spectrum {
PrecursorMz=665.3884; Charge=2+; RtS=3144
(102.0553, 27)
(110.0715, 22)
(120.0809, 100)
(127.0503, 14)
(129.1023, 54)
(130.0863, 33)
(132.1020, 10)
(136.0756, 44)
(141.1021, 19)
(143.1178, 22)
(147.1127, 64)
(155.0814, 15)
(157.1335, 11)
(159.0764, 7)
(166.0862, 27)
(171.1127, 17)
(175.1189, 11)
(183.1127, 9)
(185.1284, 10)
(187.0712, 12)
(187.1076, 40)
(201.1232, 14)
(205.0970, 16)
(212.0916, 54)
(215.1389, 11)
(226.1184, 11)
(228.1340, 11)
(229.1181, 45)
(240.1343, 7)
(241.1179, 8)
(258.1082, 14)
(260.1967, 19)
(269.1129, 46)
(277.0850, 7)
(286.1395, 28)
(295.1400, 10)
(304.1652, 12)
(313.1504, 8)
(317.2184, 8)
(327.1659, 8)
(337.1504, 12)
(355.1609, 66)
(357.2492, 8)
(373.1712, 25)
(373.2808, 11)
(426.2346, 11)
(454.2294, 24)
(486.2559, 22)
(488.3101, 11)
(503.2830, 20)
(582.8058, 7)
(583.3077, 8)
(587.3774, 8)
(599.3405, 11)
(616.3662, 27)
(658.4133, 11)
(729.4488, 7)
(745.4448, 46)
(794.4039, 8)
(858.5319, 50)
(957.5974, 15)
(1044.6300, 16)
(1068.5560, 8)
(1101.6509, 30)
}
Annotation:
147.1127 → y_1 +K
260.1967 → y_2 +I
373.2808 → y_3 +L
488.3101 → y_4 +D
587.3774 → y_5 +V
658.4133 → y_6 +A
745.4448 → y_7 +S
858.5319 → y_8 +I
957.5974 → y_9 +V
1044.6300 → y_10 +S
1101.6509 → y_11 +G
229.1181 → b_2 +LN[Deamidated]
286.1395 → b_3 +G
373.1712 → b_4 +S
129.1023 → y_1-H2O
130.0863 → y_1-NH3
212.0916 → b_2-NH3
269.1129 → b_3-NH3
355.1609 → b_4-H2O
454.2294 → b_5-H2O
201.1232 → a_2
143.1178 → int(AV-CO)
159.0764 → int(SA)
171.1127 → int(AV)
187.1076 → int(SV)
Rank 1: LN[Deamidated]GSVISAVDLIK
Estimated confidence: likely, 80%
Observed mass: 1328.762 Da

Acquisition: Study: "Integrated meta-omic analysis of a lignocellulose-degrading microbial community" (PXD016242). Experimental condition: organism: SEM1b microbial consortium (Ruminiclostridium thermocellum, Coprothermobacter proteolyticus, Methanothermobacter thermautotrophicus and others); material: cells from culture; medium: spruce cellulose medium; time: 23 h. The protease used was trypsin. The fragmentation method was HCD, and the measurements were made on Q Exactive.